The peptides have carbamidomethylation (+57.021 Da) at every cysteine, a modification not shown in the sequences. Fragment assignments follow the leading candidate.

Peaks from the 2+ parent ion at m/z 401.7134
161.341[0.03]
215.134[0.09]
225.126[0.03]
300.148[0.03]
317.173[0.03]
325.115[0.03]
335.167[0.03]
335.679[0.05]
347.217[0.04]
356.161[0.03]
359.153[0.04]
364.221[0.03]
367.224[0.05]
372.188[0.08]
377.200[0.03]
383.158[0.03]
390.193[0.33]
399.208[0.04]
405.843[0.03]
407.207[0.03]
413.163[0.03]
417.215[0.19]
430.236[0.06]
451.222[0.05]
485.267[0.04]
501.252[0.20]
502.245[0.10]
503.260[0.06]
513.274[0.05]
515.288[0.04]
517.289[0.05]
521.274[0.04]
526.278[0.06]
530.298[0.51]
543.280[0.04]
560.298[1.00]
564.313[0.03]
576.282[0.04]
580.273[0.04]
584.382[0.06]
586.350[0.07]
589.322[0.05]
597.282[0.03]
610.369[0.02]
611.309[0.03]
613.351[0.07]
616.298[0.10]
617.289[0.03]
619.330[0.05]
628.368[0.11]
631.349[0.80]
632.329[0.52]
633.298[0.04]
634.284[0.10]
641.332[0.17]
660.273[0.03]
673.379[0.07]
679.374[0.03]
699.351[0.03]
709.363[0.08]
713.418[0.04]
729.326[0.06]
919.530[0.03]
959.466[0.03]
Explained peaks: y3 +ENK (390.193), y5 +GI (560.298), y6 +I (673.379), y3-18 (372.188), y4-18 (485.267), y5-17 (543.280), b2-18 (225.126)
Call: EIGIENK
Confidence: very likely
Modifications: none
Molecular formula: C34H59N9O13
Calculated mass: 801.4232 Da
Share of listed intensity explained: 25%
Protein: W2 domain-containing protein (PDIGIT_LOCUS7824, A0A9W4UEJ7)
Location: 297-303
Organism: Periconia digitata
Order not shown by the fragments: G3-I4, E5-K7

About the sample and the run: The sample derives from Periconia digitata. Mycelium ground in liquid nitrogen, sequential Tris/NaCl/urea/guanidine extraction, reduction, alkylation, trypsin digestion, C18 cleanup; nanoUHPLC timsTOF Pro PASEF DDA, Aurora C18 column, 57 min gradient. Digested with trypsin. The experiment used timsTOF Pro as its mass spectrometer.